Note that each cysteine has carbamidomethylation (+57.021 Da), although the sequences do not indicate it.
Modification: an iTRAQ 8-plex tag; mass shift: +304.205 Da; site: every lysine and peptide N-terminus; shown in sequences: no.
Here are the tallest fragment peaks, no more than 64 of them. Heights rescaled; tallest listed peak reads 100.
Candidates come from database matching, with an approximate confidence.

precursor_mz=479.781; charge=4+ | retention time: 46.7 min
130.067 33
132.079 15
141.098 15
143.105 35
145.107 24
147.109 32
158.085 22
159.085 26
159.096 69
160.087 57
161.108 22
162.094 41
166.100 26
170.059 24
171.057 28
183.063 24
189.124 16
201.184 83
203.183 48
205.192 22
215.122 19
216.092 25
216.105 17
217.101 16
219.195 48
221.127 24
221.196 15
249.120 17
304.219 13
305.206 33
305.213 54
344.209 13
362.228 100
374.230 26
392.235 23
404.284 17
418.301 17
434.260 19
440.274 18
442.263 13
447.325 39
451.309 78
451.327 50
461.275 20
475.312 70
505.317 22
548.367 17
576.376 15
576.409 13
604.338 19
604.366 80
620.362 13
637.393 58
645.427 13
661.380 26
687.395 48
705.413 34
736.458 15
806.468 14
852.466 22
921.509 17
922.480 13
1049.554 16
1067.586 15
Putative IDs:
1. GLETFSQLVWK (almost certain, 99%)
PTMs: only the fixed ones
Bond coverage: 9 of 10
Species: Mus musculus
Fragment assignments: 362.23 b1; 447.33 a2; 451.33 y1; 475.31 b2; 576.38 a3; 604.37 b3; 620.36 y2-NH3; 637.39 y2; 687.40 b4-H2O; 705.41 b4; 736.46 y3; 852.47 b5; 921.51 b6-H2O; 1049.55 b7-H2O; 1067.59 b7

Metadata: The sample originates from Mus musculus. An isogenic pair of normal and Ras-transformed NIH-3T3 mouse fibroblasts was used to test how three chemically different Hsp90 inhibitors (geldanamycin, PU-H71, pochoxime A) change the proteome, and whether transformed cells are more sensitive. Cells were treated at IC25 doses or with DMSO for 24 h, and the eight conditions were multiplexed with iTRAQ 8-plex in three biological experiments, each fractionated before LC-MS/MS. Digest: trypsin. Mass spectrometer: TripleTOF 5600.